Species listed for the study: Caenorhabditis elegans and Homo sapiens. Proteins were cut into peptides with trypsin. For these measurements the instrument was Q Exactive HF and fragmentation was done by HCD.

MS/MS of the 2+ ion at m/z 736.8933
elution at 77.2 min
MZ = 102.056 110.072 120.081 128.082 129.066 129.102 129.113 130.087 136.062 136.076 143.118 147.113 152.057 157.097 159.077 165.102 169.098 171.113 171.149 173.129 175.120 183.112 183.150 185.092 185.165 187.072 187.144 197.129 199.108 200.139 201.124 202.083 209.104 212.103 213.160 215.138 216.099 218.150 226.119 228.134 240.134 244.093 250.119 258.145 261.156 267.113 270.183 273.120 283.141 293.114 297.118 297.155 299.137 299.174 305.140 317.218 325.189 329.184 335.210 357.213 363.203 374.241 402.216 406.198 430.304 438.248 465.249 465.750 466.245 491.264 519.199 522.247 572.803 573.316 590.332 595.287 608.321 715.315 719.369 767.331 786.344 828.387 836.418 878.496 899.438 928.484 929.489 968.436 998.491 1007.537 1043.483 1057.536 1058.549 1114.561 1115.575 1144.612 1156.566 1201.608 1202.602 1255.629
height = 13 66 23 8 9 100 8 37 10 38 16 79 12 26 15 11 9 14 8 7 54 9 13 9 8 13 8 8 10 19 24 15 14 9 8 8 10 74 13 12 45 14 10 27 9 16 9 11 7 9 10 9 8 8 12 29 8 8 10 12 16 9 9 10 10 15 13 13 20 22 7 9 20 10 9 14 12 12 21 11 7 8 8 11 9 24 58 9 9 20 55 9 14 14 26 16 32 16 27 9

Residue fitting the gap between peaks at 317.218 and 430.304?
With a residue mass of 113.084, leucine or isoleucine (L/I) matches the gap of 113.086.

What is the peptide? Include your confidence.
1. GTVAHEGDYLLVAK | high, 99%

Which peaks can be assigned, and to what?
102.056 Imm-E | 110.072 Imm-H | 129.102 y1-18 | 130.087 y1-17 | 136.076 Imm-Y | 147.113 y1 | 159.077 b2 | 200.139 y2-18 | 201.124 y2-17 | 218.150 y2 | 240.134 b3-18 | 258.145 b3 | 317.218 y3 | 329.184 b4 | 430.304 y4 | 438.248 a5 | 466.245 b5 | 522.247 b10^2 | 572.803 y10^2 | 595.287 b6 | 608.321 y11^2 | 767.331 b8 | 878.496 y8 | 1007.537 y9 | 1043.483 b10 | 1144.612 y10 | 1156.566 b11 | 1255.629 b12

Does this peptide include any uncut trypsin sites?
None were missed.

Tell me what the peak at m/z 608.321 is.
You are looking at y11^2 at m/z 608.321, which corresponds to the last 11 residues (AHEGDYLLVAK), charge 2+.